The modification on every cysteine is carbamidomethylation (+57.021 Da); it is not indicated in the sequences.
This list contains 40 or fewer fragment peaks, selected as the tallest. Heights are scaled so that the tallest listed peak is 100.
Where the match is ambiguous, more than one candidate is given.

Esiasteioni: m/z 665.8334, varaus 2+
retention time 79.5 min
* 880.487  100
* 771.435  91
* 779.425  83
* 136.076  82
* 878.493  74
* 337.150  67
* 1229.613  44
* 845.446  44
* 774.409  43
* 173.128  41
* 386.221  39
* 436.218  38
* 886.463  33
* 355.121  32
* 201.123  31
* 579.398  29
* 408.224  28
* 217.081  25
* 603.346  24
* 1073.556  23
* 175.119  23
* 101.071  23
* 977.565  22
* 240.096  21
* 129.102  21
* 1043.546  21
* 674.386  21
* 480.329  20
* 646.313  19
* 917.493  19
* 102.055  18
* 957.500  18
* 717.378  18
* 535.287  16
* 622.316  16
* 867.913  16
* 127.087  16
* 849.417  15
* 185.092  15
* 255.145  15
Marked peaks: 175.119 is y1 +R; 774.409 is y7; 845.446 is y8 +A; 1073.556 is y10 +DL; 240.096 is b2-H2O; 355.121 is b3-H2O; 102.055 is a1; 101.071 is Q immonium
Interpretation: EQDLASNLDLGR
Confidence: 90%
Modifications: none
Calculated mass: 1329.6525 Da
Precursor mass error: -0.2 ppm
Intensity explained: 17%
Bond coverage: 4 of 11
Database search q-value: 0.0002
Precursor neutral mass: 1329.652 Da
Order taken from the database: E1-Q2, D3-L4, S6-G11

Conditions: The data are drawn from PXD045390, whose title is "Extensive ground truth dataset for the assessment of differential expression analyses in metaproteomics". Protease: trypsin. The fragmentation method was HCD, and the measurements were made on Orbitrap Exploris 480.